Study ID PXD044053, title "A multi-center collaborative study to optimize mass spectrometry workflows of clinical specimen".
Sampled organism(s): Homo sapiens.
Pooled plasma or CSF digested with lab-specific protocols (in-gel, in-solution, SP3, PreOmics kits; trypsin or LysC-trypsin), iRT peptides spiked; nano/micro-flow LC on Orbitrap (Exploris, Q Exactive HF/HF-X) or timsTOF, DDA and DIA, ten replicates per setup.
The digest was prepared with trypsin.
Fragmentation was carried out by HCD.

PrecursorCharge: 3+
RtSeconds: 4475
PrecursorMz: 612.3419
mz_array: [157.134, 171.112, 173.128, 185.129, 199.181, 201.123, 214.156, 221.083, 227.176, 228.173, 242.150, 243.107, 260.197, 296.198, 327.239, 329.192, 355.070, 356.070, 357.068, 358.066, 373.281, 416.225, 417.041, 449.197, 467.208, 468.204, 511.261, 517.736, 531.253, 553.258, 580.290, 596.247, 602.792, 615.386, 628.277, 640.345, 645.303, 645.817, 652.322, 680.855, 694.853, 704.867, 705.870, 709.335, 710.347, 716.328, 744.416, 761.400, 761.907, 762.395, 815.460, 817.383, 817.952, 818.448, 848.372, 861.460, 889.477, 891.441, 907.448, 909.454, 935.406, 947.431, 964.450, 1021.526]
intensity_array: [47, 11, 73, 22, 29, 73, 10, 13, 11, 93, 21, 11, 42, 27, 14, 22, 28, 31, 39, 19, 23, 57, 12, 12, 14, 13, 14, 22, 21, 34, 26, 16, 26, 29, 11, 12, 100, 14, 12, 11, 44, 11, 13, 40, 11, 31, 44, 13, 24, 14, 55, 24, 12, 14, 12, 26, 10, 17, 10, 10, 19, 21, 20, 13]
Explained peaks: {"260.197": "y2 +LK", "373.281": "y3 +L", "615.386": "y5 +NQ", "744.416": "y6 +E", "815.460": "y7 +A", "640.345": "y11^2+", "704.867": "y12^2+ +E", "761.400": "y13^2+ +L", "817.952": "y14^2+ +L", "861.460": "y15^2+ +S", "201.123": "b2 +LS", "296.198": "b3-H2O", "173.128": "a2", "761.907": "y13^2+ isotope", "818.448": "y14^2+ isotope"}
Likeliest peptide: LSLLEELSLAENQLLK plus a sodium ion in place of a proton (+21.982 Da), site not determined 0.90
Protein match: Mimecan (OGN, P20774)
Residues: 166-181
Taxon: Homo sapiens